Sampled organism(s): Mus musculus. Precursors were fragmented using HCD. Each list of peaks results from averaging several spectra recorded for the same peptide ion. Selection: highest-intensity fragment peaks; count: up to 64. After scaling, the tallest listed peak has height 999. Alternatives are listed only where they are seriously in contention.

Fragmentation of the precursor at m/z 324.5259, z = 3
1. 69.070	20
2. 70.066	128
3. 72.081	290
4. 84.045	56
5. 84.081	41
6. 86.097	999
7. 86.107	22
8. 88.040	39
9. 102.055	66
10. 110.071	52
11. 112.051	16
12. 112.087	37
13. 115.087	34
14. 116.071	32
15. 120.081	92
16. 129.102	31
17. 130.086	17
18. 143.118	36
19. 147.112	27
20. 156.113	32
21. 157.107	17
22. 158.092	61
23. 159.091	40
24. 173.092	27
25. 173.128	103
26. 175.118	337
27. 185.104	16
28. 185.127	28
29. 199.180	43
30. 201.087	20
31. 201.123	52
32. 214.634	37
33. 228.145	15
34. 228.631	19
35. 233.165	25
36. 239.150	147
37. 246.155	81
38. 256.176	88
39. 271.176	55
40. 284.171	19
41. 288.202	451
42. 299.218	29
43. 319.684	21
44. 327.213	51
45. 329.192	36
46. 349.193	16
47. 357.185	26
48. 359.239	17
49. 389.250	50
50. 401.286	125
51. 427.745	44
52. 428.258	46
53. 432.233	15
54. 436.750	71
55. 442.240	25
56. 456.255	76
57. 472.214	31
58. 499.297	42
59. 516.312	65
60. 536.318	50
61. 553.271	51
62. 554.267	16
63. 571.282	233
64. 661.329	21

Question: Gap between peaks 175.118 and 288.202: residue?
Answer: For a gap of 113.084, the match is leucine or isoleucine (L/I), with residue mass 113.084.

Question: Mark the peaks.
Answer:
m/z 175.12: y1
m/z 288.20: y2
m/z 401.29: y3
m/z 516.31: y4
m/z 436.75: y7(2+)
m/z 256.18: b2
m/z 327.21: b3
m/z 456.26: b4
m/z 228.63: b4(2+)
m/z 571.28: b5
m/z 157.11: y1-H2O
m/z 158.09: y1-NH3
m/z 271.18: y2-NH3
m/z 427.75: y7-H2O(2+)
m/z 239.15: b2-NH3
m/z 120.08: b2-NH3(2+)
m/z 553.27: b5-H2O
m/z 299.22: a3
m/z 428.26: a4
m/z 173.09: internal AE-CO
m/z 201.09: internal AE
m/z 228.15: internal RA
m/z 357.19: internal RAE
m/z 472.21: internal RAED
m/z 72.08: Imm-V
m/z 84.05: Imm-E-H2O
m/z 86.10: Imm-L/I
m/z 88.04: Imm-D
m/z 102.06: Imm-E
m/z 112.09: Imm-R-NH3
m/z 554.27: b5-H2O iso1

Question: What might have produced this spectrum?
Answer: VRAEDLLR
Confidence: high, 99%
Lower-ranked matches: nothing close